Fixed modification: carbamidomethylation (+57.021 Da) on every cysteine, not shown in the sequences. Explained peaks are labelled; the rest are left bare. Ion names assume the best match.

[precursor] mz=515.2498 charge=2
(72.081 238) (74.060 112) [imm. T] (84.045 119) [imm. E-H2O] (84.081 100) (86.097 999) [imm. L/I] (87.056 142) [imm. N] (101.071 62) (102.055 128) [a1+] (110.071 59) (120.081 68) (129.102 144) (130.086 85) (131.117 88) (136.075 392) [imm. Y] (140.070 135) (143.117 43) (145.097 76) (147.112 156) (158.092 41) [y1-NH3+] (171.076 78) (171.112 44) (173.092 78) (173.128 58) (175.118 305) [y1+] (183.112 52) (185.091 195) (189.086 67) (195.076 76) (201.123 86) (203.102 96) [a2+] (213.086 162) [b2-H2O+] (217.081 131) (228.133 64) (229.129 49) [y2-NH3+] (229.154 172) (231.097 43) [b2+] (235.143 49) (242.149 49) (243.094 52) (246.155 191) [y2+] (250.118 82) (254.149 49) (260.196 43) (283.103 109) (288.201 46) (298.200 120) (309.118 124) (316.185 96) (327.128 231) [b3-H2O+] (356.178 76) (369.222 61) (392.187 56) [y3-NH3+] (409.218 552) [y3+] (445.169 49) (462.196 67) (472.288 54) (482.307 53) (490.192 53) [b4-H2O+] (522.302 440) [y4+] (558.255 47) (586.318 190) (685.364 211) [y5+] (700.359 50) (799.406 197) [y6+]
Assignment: ETNYLYAR
Estimated probability: 0.90
Elemental formula: C46H68N12O15 | Calculated mass: 1028.4927 Da | Matched intensity: 54% | Bond coverage: 6 of 7 | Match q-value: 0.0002 | Protein match: Mimecan (ogna, Q5BLC1) | Residues the ladder does not order: E1-T2

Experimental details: Sample organism: Danio rerio. The sample: material: whole brain homogenate. The enzyme used for digestion was trypsin. Tandem mass spectra were obtained on Q Exactive.